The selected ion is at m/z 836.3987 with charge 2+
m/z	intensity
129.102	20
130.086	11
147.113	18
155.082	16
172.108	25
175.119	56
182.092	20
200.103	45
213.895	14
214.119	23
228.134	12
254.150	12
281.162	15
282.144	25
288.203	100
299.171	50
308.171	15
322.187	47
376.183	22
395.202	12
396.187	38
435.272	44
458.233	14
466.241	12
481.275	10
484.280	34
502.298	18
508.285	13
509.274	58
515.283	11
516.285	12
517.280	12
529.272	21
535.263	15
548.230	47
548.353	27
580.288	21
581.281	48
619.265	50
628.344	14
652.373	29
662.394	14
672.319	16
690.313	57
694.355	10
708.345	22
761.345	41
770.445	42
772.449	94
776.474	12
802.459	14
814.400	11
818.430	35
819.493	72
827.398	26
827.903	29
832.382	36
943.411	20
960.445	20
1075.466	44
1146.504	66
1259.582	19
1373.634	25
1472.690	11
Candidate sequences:
1) QAVNLADQAAAAGDNDK | 0.99
PTMs: none
Monoisotopic mass: 1670.7860 Da
Mass error: -1.9 ppm
Matched intensity: 49%
Cleavages seen: 13 of 16
Order taken from the database: Q1-A2, G13-D14, N15-D16
Ions assigned:
| m/z | ion |
|---|---|
| 1146.504 | y12 |
| 509.274 | b5-NH3 |
| 690.313 | y7 |
| 299.171 | b3 |
| 619.265 | y6 |
| 548.230 | y5 |
| 200.103 | b2 |
| 1075.466 | y11 |
| 761.345 | y8 |
| 396.187 | b4-NH3 |
| 832.382 | y9 |
| 827.903 | precursor-H2O++ isotope |
| 827.398 | precursor-H2O++ |
| 1373.634 | y14 |
| 282.144 | b3-NH3 |
| 172.108 | a2 |
| 214.119 | VN internal |
| 376.183 | y3 |
| 943.411 | y10-NH3 |
| 129.102 | y1-H2O |
| 960.445 | y10 |
| 182.092 | b2-H2O |
| 1259.582 | y13 |
| 147.113 | y1 |
| 281.162 | b3-H2O |
| 508.285 | b5-H2O |
| 395.202 | b4-H2O |
| 228.134 | NL internal |
| 130.086 | y1-NH3 |
| 1472.690 | y15 |
| 694.355 | b7-H2O |

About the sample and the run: The protein sample was treated with trypsin for digestion. Fragment spectra were generated by HCD and measured on Q Exactive HF.